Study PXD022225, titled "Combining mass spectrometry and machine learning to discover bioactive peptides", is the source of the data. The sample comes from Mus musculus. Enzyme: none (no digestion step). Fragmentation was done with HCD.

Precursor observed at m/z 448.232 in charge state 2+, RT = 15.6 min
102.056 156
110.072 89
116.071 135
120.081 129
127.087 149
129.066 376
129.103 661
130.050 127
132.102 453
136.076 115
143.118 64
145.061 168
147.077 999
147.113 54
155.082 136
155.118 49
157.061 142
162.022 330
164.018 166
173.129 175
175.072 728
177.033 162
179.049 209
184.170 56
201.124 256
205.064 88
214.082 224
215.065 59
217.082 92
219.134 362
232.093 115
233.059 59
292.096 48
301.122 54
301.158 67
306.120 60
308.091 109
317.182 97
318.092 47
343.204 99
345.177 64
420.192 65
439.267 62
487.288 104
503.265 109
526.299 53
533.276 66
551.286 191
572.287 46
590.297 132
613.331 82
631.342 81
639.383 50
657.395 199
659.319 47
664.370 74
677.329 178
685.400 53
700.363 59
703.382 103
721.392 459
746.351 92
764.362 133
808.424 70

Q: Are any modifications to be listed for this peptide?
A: Yes; oxidation on M7.

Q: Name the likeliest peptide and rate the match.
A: SSGLKGM[+15.9949]SL
Estimated confidence: 99%
Other contenders: none found

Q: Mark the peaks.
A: 132.10 [y1] | 145.06 [SG internal] | 147.08 [a2] | 157.06 [b2-H2O] | 175.07 [b2] | 201.12 [y2-H2O] | 205.06 [GM[+15.9949] internal] | 214.08 [b3-H2O] | 219.13 [y2] | 232.09 [b3] | 292.10 [GM[+15.9949]S internal] | 317.18 [a4] | 345.18 [b4] | 420.19 [KGM[+15.9949]S internal] | 487.29 [y5-CH4SO] | 533.28 [y5-H2O] | 551.29 [y5] | 613.33 [b7-CH4SO] | 657.40 [y7-CH4SO] | 659.32 [b7-H2O] | 664.37 [y6] | 677.33 [b7] | 700.36 [b8-CH4SO] | 703.38 [y7-H2O] | 721.39 [y7] | 746.35 [b8-H2O] | 764.36 [b8] | 808.42 [y8]